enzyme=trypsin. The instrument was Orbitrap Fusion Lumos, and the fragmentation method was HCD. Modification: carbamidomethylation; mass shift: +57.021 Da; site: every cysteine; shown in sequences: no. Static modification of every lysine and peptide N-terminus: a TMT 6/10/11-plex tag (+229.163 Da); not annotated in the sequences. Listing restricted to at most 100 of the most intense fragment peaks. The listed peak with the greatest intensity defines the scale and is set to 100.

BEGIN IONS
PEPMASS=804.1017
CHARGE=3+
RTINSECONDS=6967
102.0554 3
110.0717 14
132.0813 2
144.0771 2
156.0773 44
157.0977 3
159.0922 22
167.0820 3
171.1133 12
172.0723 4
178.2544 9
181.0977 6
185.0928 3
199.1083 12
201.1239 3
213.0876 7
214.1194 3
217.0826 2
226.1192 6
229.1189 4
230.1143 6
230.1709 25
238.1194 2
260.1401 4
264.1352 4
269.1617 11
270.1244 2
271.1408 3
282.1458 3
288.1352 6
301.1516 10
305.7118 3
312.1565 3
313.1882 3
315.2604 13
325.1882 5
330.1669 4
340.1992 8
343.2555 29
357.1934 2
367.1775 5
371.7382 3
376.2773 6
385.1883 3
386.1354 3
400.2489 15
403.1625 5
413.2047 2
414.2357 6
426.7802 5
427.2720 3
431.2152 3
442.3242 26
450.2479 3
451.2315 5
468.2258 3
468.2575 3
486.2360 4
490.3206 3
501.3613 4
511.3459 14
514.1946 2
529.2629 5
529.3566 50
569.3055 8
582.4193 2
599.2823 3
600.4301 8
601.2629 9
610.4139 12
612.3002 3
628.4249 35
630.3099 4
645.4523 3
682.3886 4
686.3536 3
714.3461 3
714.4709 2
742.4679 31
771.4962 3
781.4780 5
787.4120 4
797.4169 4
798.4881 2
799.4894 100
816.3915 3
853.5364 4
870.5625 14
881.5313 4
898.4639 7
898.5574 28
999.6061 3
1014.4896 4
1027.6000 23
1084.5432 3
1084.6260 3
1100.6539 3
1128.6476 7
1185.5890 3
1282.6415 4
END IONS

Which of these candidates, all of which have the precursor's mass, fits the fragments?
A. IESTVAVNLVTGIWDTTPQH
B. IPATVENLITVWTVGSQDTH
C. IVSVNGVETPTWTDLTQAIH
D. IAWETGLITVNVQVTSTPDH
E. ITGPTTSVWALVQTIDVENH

Choice C (IVSVNGVETPTWTDLTQAIH). b and y ions matched: 2 for A, 3 for B, 20 for C, 2 for D and 3 for E.

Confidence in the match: 0.99
Peak labels:
Imm-E	102.06
Imm-H	110.07
int. NG-CO	144.08
y1	156.08
int. GV	157.10
Imm-W	159.09
int. TP-CO	171.11
int. NG	172.07
int. TP-H2O	181.10
int. TP	199.11
int. VE-CO	201.12
int. VN	214.12
int. TD	217.08
y4-NH3^2	226.12
int. VE	229.12
int. TQ	230.11
cleaved tag	230.17
int. TW-CO	260.14
y2	269.16
int. TW-H2O	270.12
int. VNG	271.14
int. TW	288.14
int. SVN	301.15
int. VET-H2O	312.16
int. QAI	313.19
a1	315.26
int. VET	330.17
y3	340.20
b1	343.26
int. PTW-H2O	367.18
int. PTW	385.19
int. WTD	403.16
int. LTQA	414.24
int. TDLT	431.22
b2	442.32
y4-H2O	450.25
y4-NH3	451.23
y4	468.26
int. TPTW	486.24
a3	501.36
b3-H2O	511.35
b3	529.36
y5	569.31
a4	600.43
int. PTWTD	601.26
b4-H2O	610.41
b4	628.42
y6	682.39
int. PTWTDL	714.35
a5	714.47
b5	742.47
a6	771.50
b6-H2O	781.48
y7	797.42
b6	799.49
a7	870.56
b7-NH3	881.53
y8	898.46
b7	898.56
a8	999.61
b8	1027.60
y9	1084.54
a9	1100.65
b9	1128.65
y10	1185.59
y11	1282.64